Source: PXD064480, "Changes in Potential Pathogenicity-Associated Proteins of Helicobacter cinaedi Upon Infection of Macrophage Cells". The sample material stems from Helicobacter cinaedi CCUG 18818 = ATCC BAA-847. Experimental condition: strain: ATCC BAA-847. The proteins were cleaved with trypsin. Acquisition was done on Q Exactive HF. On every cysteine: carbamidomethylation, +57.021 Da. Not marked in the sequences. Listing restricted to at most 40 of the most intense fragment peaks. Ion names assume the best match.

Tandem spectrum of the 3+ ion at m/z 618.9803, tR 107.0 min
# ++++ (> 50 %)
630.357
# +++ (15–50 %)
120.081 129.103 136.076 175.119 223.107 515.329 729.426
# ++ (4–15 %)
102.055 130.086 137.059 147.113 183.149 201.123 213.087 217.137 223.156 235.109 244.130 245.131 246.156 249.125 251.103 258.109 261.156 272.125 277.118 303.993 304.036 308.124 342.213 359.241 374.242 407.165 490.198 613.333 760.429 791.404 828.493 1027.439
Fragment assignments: {"y1": 175.119, "y2": 246.156, "y3": 359.241, "y5": 515.329, "y6": 630.357, "y7": 729.426, "y8": 828.493, "b2": 251.103, "b3": 308.124, "b9": 1027.439, "y3-NH3": 342.213, "y6-NH3": 613.333, "a2": 223.107, "internal-SF": 235.109, "internal-FE-CO": 249.125, "internal-QE": 258.109, "internal-VN(+0.98)G": 272.125, "internal-FE": 277.118, "Imm-E": 102.055, "Imm-F": 120.081, "Imm-Y": 136.076}
Possible sequences:
* SYGVQESFEVVN(+0.98)GVLAR (very high)
Mods: deamidation on N12; Chemical formula: C82H127N21O28; Theoretical neutral mass: 1853.9159 Da; Mass error: +1.7 ppm; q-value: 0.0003; Species: Helicobacter cinaedi; Observed mass: 1853.919 Da